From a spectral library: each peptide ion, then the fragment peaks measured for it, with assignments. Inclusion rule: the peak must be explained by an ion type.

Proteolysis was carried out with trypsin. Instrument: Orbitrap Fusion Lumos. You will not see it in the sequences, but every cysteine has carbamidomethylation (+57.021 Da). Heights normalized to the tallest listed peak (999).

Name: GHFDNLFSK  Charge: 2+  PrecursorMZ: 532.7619
110.0710 138 immonium H
120.0805 285 immonium F
129.1019 247 y(1)-H2O
130.0864 109 y(1)-NH3
147.1125 197 y(1)
167.0924 403 a(2)
195.0872 999 b(2)
200.1383 27 int. NL-CO
216.1343 98 y(2)-H2O
228.1328 27 int. NL
230.0766 29 int. DN
234.1445 379 y(2)
324.1450 50 b(3)-H2O
342.1549 233 b(3)
363.2032 27 y(3)-H2O
375.2048 23 int. NLF
377.1456 162 int. FDN
381.2127 252 y(3)
457.1821 62 b(4)
462.2349 93 int. NLFS
490.2273 99 int. FDNL
494.2990 38 y(4)
554.1989 23 b(5)-NH3
571.2230 190 b(5)
608.3371 102 y(5)
656.3141 98 a(6)
666.3026 25 b(6)-H2O
667.2822 35 b(6)-NH3
684.3064 310 b(6)
723.3625 215 y(6)
803.3860 30 a(7)
814.3571 23 b(7)-NH3
831.3784 44 b(7)
832.3798 44 b(7)+i
852.4258 38 y(7)-H2O
853.4144 26 y(7)-NH3
870.4337 770 y(7)
1007.4923 253 y(8)
1064.5142 347 precursor
Match confidence: 99%

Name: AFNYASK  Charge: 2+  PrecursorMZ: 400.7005
120.0806 999 immonium F
129.1021 192 y(1)-H2O
130.0860 85 y(1)-NH3
136.0755 81 immonium Y
147.1126 233 y(1)
191.1176 694 a(2)
216.1336 74 y(2)-H2O
219.1123 84 b(2)
234.1445 319 y(2)
305.1814 277 y(3)
349.1496 163 int. NYA
468.2443 164 y(4)
565.2603 134 y(5)-NH3
582.2869 337 y(5)
729.3558 104 y(6)
Match confidence: 99%

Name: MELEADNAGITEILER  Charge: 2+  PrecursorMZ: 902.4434
102.0548 32 immonium E
104.0527 104 immonium M
158.0922 30 y(1)-NH3
175.1187 240 y(1)
186.0871 44 int. NA
197.1279 43 int. IT-H2O
201.0868 62 int. EA
215.1386 173 int. IT
225.1231 48 int. EL-H2O
230.0766 38 int. DN
233.0949 341 a(2)
243.1333 217 int. EL
261.0897 920 b(2)
301.1144 81 int. ADN
304.1616 110 y(2)
314.1704 80 int. LEA
316.1147 52 int. EAD
374.1734 257 b(3)
401.2028 54 int. GITE
417.2446 210 y(3)
429.1985 44 int. LEAD
430.1565 44 int. EADN
475.2172 28 a(4)
503.2151 86 b(4)
530.3284 214 y(4)
659.3715 115 y(5)
760.4187 502 y(6)
873.5043 112 y(7)
912.5093 36 y(8)-H2O
930.5240 999 y(8)
1001.5601 438 y(9)
1098.5713 76 y(10)-NH3
1115.6035 581 y(10)
1212.6149 61 y(11)-H2O
1230.6273 546 y(11)
1284.6392 99 y(12)-NH3
1301.6661 698 y(12)
1430.7090 360 y(13)
1543.7972 126 y(14)
Match confidence: 99%

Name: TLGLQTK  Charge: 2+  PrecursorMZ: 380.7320
101.0708 211 immonium Q
129.1021 85 y(1)-H2O
130.0861 50 y(1)-NH3
143.1176 124 int. LG-CO
147.1127 124 y(1)
171.1125 73 int. LG
187.1438 999 a(2)
197.1277 10 b(2)-H2O
202.1189 11 int. QT-CO
212.1030 37 int. QT-H2O
215.1385 60 b(2)
230.1128 32 int. QT
230.1496 40 y(2)-H2O
242.1501 17 int. LQ
248.1600 182 y(2)
299.1710 95 int. GLQ
358.2083 89 y(3)-H2O
359.1910 126 y(3)-NH3
376.2186 49 y(3)
400.2184 50 int. GLQT
489.3008 41 y(4)
528.3101 37 y(5)-H2O
529.2993 19 y(5)-NH3
546.3242 499 y(5)
659.4097 59 y(6)
Match confidence: 99%

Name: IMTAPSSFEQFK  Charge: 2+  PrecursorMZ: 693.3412
101.0707 23 immonium Q
104.0527 30 immonium M
120.0807 77 immonium F
129.1018 49 y(1)-H2O
147.1126 40 y(1)
185.0916 21 int. PS
215.0842 46 int. MT-H2O
217.1364 400 a(2)
233.0952 33 int. MT
245.1311 173 b(2)
294.1812 28 y(2)
328.1677 147 b(3)-H2O
346.1797 93 b(3)
399.2046 40 b(4)-H2O
404.2281 23 y(3)-H2O
405.2130 40 y(3)-NH3
422.2385 64 y(3)
533.2719 21 y(4)-H2O
548.2343 48 int. PSSFE
551.2834 59 y(4)
676.2947 97 int. PSSFEQ
684.8305 22 precursor-NH3(2+)
698.3518 30 y(5)
785.3790 127 y(6)
872.4123 130 y(7)
952.4473 40 y(8)-NH3
969.4648 999 y(8)
1040.5006 134 y(9)
1141.5500 273 y(10)
1272.5956 32 y(11)
Match confidence: 99%